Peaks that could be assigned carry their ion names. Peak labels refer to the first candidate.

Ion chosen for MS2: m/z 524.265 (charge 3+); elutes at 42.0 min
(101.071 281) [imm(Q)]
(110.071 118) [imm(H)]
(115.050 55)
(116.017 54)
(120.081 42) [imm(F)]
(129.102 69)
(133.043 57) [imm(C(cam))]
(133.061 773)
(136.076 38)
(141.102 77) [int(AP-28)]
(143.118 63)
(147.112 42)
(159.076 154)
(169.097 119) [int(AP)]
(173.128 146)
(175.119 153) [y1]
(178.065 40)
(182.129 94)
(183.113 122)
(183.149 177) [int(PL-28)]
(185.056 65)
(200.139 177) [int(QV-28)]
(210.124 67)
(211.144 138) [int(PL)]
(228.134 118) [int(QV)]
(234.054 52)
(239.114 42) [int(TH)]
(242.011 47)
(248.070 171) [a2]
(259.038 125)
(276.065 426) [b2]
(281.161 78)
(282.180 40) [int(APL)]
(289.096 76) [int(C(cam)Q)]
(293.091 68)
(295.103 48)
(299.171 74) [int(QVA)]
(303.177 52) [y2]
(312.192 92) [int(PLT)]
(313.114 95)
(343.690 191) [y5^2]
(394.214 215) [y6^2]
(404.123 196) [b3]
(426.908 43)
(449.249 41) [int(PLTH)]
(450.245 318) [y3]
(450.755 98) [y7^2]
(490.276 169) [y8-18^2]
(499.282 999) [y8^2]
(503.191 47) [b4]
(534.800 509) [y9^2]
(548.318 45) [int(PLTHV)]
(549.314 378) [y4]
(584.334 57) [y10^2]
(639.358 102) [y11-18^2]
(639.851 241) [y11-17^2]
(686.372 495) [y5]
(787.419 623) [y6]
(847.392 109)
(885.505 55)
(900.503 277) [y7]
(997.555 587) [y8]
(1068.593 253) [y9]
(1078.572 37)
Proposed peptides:
1. DC(cam)QVAPLTHVFQR (0.99)
Modified residues: carbamidomethylation on C2
Formula: C68H107N21O20S
Calculated mass: 1569.7722 Da
Bonds covered: 11 of 12
From protein: Tripartite motif-containing protein 55 (TRIM55, Q9BYV6)
Protein positions: 155-167
Organism: Homo sapiens
Neutral mass: 1569.773 Da
Residues the ladder does not order: D1-C2

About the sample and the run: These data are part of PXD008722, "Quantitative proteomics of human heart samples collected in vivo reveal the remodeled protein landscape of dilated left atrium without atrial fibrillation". The biological material was derived from Homo sapiens. Experimental condition: material: right atrium biopsy; clinical group: mitral valve regurgitation; fraction: 1. The sample was digested using trypsin. MS/MS on Q Exactive, fragmentation by HCD.